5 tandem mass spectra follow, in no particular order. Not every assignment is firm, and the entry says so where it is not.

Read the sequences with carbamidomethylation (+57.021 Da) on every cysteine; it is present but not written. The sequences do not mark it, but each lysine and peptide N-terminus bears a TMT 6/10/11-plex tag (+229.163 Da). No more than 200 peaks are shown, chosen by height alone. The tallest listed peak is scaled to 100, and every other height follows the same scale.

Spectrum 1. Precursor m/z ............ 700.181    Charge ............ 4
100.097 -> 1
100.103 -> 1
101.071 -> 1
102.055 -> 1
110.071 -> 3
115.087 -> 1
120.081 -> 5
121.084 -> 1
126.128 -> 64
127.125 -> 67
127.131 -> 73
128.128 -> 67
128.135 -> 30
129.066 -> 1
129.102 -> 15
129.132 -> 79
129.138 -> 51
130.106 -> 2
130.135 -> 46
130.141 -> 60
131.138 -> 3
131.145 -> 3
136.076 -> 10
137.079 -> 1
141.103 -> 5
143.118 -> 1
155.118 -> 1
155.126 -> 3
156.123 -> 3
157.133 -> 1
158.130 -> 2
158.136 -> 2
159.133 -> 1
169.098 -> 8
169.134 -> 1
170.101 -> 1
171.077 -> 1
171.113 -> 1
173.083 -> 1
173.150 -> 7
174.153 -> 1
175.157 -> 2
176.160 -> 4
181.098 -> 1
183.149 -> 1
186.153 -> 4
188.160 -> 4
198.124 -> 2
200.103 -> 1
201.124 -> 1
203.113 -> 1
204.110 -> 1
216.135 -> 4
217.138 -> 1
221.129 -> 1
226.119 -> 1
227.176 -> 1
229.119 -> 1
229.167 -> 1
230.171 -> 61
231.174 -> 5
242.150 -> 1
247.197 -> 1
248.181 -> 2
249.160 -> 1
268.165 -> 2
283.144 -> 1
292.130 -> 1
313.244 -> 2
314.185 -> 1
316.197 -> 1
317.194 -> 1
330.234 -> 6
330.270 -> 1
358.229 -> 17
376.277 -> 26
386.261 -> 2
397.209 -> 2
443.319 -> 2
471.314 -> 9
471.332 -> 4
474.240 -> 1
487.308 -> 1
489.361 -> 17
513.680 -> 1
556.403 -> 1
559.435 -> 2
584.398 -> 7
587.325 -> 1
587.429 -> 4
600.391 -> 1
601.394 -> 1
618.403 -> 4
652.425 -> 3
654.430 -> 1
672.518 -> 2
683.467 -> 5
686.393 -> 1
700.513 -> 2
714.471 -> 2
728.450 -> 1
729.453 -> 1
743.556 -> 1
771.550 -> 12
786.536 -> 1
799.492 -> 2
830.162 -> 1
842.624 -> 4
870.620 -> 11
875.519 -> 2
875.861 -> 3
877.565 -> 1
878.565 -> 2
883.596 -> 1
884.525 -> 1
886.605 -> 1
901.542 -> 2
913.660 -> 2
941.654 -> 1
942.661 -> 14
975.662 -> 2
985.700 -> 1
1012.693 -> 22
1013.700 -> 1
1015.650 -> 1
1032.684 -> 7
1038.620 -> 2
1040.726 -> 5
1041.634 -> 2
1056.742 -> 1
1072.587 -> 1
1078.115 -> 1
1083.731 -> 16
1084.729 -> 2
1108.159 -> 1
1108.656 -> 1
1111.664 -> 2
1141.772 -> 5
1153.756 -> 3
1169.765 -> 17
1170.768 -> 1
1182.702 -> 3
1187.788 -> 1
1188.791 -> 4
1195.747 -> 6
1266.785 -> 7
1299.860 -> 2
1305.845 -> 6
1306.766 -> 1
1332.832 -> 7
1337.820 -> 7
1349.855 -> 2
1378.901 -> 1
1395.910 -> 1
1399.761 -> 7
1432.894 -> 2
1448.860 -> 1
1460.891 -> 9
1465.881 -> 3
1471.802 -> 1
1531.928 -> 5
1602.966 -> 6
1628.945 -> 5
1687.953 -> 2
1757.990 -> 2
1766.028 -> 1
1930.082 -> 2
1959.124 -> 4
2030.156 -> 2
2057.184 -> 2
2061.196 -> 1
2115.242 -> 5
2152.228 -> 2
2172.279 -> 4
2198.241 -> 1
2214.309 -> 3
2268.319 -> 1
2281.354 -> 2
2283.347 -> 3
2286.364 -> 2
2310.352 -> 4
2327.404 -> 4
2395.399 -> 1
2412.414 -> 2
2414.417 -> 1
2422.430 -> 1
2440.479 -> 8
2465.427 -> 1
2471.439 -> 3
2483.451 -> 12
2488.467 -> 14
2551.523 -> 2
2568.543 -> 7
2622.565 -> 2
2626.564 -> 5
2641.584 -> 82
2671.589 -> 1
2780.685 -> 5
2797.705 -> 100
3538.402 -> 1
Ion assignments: 376.28 (y1), 489.36 (y2), 618.40 (y3), 975.66 (y4), 1032.68 (y5), 1195.75 (y6), 1266.79 (y7), 1337.82 (y8), 1465.88 (y9), 1628.95 (y10), 1757.99 (y11), 2115.24 (y12), 2214.31 (y13), 2327.40 (y14), 2440.48 (y15), 358.23 (b1), 471.31 (b2), 584.40 (b3), 683.47 (b4), 1040.73 (b5), 1169.77 (b6), 1332.83 (b7), 1460.89 (b8), 1531.93 (b9), 1602.97 (b10), 1766.03 (b11), 2422.43 (b15), 600.39 (y3-H2O), 1015.65 (y5-NH3), 1448.86 (y9-NH3), 330.23 (a1), 443.32 (a2), 556.40 (a3), 1141.77 (a6), 1432.89 (a8), 2797.71 (prec), 292.13 (internal AYG), 101.07 (imm(Q)), 102.06 (imm(E)), 136.08 (imm(Y)), 230.17 (whole tag), 126.13 (reporter ion), 127.13 (reporter ion), 127.13 (reporter ion), 128.13 (reporter ion), 128.14 (reporter ion), 129.13 (reporter ion), 129.14 (reporter ion), 130.14 (reporter ion), 130.14 (reporter ion), 131.14 (reporter ion), 131.15 (reporter ion), 137.08 (imm(Y) 13C), 231.17 (whole tag 13C), 1170.77 (b6 13C)
Likeliest peptide: QLIVKEYQAAYGKELK
Reliability: firm
Modifications: only the fixed ones
Explained intensity: 67%
Bonds covered: 15 of 15
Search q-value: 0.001

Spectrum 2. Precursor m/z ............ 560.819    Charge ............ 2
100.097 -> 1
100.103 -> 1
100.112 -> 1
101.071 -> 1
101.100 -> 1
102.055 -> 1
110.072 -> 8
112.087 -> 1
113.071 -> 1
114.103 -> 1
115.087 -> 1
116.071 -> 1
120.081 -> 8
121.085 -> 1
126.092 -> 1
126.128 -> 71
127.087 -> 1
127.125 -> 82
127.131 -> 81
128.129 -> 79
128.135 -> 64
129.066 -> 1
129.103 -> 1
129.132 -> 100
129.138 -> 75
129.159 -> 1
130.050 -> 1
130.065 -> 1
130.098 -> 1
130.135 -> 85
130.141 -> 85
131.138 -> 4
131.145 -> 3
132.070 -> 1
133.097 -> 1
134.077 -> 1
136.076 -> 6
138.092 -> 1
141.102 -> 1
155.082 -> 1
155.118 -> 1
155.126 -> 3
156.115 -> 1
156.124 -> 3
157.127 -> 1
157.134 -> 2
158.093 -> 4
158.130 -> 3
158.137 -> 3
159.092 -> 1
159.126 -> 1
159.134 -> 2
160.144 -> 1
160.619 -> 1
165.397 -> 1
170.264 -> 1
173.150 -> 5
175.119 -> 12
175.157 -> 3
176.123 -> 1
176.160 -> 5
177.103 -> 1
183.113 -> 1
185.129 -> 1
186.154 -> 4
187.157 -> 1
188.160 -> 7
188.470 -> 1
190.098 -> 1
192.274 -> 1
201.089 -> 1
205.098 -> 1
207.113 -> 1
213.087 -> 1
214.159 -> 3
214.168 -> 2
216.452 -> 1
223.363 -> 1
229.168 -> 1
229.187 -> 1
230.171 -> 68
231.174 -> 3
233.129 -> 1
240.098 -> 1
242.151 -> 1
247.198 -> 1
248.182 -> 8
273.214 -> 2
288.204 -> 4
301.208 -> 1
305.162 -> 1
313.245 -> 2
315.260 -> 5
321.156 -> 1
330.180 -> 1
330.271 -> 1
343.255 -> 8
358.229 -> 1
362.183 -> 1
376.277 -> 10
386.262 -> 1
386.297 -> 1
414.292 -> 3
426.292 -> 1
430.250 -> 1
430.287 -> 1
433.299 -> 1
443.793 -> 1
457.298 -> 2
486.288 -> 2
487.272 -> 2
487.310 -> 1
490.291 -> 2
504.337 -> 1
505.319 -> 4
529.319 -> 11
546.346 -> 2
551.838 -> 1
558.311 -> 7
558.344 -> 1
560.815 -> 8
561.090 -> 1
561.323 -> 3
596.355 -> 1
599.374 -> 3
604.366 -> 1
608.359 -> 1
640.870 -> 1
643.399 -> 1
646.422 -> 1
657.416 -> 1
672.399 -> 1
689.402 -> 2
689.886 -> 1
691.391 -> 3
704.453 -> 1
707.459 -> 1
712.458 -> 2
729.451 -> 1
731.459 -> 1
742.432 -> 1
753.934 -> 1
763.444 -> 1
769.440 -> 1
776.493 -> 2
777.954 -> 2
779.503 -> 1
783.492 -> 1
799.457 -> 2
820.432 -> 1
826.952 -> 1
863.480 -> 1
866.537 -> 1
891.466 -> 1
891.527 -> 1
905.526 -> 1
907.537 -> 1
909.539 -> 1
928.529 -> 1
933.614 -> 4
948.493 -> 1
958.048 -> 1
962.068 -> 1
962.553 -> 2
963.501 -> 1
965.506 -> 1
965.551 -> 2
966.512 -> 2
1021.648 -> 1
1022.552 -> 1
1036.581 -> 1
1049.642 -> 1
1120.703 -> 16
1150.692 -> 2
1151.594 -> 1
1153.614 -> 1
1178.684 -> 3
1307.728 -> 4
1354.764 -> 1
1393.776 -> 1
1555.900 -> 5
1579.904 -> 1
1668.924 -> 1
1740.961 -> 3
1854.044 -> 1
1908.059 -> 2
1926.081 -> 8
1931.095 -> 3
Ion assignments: 175.12 (y1), 691.39 (y7), 820.43 (y8), 301.21 (b1), 430.25 (b2), 487.27 (b3), 558.31 (b4), 742.43 (b6), 799.46 (b7), 158.09 (y1-NH3), 305.16 (y2-NH3), 362.18 (y3-NH3), 273.21 (a1), 102.06 (imm(E)), 112.09 (imm(R-NH3)), 120.08 (imm(F)), 230.17 (whole tag), 126.13 (reporter ion), 127.13 (reporter ion), 127.13 (reporter ion), 128.13 (reporter ion), 128.14 (reporter ion), 129.13 (reporter ion), 129.14 (reporter ion), 130.14 (reporter ion), 130.14 (reporter ion), 131.14 (reporter ion), 131.15 (reporter ion), 121.09 (imm(F) 13C), 176.12 (y1 13C), 231.17 (whole tag 13C)
Likeliest peptide: AEGAIAGFR
Reliability: good
Modifications: only the fixed ones
Explained intensity: 76%
Bonds covered: 7 of 8
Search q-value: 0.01

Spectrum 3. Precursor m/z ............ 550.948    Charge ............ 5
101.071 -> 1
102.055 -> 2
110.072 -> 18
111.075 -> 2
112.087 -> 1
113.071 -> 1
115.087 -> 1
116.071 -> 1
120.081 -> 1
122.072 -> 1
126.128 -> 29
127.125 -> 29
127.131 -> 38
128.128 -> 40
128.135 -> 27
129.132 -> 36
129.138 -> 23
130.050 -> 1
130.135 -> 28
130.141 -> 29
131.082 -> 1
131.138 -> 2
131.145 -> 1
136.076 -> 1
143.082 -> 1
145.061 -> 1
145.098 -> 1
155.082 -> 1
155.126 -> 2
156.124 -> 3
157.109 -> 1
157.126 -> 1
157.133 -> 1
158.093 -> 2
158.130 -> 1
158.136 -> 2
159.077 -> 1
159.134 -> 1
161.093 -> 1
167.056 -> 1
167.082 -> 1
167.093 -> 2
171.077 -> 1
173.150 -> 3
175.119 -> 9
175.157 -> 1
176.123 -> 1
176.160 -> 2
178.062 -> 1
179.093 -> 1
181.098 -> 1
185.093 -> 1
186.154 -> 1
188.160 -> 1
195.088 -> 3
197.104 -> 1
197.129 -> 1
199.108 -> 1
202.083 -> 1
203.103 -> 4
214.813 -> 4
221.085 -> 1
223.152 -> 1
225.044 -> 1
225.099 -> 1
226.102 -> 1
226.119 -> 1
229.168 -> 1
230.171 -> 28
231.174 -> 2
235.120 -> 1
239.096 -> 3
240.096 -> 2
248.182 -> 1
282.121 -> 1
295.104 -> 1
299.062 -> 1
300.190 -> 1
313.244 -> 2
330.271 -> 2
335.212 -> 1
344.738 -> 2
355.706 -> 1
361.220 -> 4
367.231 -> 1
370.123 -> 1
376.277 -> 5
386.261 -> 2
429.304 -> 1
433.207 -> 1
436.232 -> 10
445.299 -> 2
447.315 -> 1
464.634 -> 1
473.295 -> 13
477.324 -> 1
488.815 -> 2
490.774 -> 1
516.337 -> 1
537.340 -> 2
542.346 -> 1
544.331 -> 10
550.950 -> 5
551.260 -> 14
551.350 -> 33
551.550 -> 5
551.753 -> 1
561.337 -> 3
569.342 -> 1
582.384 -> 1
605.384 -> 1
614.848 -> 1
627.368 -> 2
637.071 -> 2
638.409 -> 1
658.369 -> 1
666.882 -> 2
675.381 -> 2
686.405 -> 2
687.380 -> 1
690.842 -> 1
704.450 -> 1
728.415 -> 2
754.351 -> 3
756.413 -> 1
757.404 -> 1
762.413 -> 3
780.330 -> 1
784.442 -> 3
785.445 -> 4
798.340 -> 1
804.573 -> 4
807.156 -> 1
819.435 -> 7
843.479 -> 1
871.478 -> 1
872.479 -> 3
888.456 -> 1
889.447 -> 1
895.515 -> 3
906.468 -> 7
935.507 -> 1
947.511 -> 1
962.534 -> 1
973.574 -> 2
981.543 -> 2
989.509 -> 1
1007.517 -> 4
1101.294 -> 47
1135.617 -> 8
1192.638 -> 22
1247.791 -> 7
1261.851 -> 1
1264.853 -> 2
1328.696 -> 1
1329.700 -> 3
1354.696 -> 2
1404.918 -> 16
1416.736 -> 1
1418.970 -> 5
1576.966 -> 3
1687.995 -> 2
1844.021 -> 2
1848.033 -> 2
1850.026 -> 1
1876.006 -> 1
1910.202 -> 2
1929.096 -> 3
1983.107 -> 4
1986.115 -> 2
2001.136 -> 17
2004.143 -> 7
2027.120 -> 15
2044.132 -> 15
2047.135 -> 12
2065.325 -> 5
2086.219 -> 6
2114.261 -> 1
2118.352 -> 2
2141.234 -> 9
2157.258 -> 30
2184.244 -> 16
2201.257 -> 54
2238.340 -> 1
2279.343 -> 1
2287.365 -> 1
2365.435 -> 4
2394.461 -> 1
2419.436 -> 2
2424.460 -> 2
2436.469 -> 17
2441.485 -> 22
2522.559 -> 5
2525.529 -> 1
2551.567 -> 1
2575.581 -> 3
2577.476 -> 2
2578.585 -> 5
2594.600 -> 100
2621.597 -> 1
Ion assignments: none
Likeliest peptide: no confident match

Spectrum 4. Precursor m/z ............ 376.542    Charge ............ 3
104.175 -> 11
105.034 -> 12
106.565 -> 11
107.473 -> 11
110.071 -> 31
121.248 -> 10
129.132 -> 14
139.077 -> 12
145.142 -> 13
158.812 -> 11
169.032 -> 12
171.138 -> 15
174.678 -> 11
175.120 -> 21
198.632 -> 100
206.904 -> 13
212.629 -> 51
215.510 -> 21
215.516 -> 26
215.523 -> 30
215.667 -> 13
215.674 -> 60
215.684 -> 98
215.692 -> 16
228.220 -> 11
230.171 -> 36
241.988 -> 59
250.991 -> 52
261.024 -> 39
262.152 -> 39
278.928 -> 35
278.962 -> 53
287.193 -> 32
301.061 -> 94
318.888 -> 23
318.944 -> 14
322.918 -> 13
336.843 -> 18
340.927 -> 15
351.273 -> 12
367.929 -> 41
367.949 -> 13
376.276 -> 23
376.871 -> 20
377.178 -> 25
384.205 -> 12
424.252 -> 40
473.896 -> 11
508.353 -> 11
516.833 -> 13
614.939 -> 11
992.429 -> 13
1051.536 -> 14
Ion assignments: 175.12 (y1), 262.15 (y2), 287.19 (b1), 424.25 (b2), 212.63 (b2++), 384.21 (b5++), 110.07 (imm(H)), 230.17 (whole tag), 129.13 (reporter ion)
Likeliest peptide: GHTNQVSR
Reliability: tentative

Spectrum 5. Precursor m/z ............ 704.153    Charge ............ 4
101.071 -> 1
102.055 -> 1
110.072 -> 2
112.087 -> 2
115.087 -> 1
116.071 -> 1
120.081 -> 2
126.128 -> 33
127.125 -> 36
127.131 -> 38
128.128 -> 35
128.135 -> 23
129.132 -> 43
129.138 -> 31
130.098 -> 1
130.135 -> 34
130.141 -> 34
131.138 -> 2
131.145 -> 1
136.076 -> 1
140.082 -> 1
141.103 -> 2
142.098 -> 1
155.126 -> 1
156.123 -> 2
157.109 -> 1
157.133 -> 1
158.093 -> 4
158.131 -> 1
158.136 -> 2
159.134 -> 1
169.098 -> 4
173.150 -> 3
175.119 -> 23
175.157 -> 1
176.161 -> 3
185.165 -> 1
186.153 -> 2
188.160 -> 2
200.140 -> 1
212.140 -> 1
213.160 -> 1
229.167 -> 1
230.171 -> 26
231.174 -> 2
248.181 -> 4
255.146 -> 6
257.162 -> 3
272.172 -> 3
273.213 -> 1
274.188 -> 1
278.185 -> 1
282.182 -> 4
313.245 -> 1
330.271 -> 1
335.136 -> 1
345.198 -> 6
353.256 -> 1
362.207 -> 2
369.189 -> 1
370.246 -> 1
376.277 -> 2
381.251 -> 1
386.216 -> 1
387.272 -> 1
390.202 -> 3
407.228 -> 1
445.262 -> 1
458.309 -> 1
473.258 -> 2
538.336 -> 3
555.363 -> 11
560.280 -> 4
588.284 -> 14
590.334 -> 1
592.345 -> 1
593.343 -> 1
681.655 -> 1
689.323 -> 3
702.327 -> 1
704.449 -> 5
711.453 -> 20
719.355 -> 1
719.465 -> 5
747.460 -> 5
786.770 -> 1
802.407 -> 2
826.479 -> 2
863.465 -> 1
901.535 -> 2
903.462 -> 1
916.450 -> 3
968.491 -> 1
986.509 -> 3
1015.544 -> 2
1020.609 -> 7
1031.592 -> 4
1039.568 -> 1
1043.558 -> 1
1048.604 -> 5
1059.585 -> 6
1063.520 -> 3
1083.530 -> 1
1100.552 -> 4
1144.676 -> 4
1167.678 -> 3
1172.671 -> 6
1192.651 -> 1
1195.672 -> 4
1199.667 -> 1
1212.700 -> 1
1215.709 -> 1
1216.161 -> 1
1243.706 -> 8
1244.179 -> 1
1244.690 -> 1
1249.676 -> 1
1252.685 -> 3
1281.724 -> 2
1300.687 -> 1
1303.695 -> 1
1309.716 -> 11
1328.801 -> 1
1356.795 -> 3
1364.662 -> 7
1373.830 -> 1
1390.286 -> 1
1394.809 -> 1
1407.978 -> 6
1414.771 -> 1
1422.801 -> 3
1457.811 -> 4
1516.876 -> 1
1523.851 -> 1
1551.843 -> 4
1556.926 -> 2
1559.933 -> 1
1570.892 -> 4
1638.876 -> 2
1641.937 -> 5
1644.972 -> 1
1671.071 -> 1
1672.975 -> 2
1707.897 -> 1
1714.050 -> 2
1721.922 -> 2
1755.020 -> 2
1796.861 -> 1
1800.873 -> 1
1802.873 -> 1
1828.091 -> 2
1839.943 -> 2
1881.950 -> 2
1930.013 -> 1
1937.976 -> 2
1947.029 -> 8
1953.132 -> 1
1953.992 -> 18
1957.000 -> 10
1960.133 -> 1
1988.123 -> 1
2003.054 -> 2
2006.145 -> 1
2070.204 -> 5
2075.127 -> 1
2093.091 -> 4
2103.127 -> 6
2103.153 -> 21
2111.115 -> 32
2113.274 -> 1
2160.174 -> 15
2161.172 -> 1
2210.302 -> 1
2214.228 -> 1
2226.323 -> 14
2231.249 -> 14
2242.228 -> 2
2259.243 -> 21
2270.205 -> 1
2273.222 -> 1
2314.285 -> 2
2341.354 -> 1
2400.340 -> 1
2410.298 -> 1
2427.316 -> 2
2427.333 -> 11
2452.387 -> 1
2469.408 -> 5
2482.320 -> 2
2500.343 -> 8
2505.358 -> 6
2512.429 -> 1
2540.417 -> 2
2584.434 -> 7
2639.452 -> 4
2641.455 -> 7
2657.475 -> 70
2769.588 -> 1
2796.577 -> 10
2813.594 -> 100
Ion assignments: 175.12 (y1), 274.19 (y2), 387.27 (y3), 458.31 (y4), 555.36 (y5), 278.19 (y5++), 711.45 (y7), 826.48 (y8), 986.51 (y9), 1100.55 (y10), 1457.81 (y11), 1570.89 (y12), 1641.94 (y13), 1755.02 (y14), 2226.32 (y16), 2341.35 (y17), 2469.41 (y18), 345.20 (b1), 473.26 (b2), 588.28 (b3), 702.33 (b4), 1059.59 (b5), 1172.67 (b6), 1243.71 (b7), 1356.80 (b8), 1714.05 (b9), 1828.09 (b10), 1988.12 (b11), 2103.15 (b12), 2160.17 (b13), 2259.24 (b14), 2427.33 (b16), 2540.42 (b17), 157.11 (y1-H2O), 158.09 (y1-NH3), 257.16 (y2-NH3), 370.25 (y3-NH3), 538.34 (y5-NH3), 1083.53 (y10-NH3), 2452.39 (y18-NH3), 1043.56 (b12-NH3++), 2242.23 (b14-NH3), 2410.30 (b16-NH3), 445.26 (a2), 1031.59 (a5), 1144.68 (a6), 1215.71 (a7), 1328.80 (a8), 1960.13 (a11), 2231.25 (a14), 2512.43 (a17), 2813.59 (prec), 282.18 (internal PAL), 381.25 (internal VPAL), 101.07 (imm(Q)), 112.09 (imm(R-NH3)), 230.17 (whole tag), 126.13 (reporter ion), 127.13 (reporter ion), 127.13 (reporter ion), 128.13 (reporter ion), 128.14 (reporter ion), 129.13 (reporter ion), 129.14 (reporter ion), 130.14 (reporter ion), 130.14 (reporter ion), 131.14 (reporter ion), 131.15 (reporter ion), 231.17 (whole tag 13C), 2161.17 (b13 13C)
Likeliest peptide: DQDNKIAIKNCDGVPALVR
Reliability: firm
Modifications: only the fixed ones
Explained intensity: 64%
Bonds covered: 18 of 18
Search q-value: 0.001

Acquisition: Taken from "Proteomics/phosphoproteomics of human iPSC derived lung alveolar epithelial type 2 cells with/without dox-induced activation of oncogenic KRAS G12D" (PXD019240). The sample is from Homo sapiens. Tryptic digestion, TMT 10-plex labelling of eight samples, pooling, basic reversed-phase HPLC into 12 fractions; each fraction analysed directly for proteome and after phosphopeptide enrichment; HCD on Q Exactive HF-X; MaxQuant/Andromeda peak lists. Cleavage enzyme: trypsin. Recorded on Q Exactive HF-X. Multiply charged fragments may be listed at their singly charged m/z, since the data were charge-deconvoluted.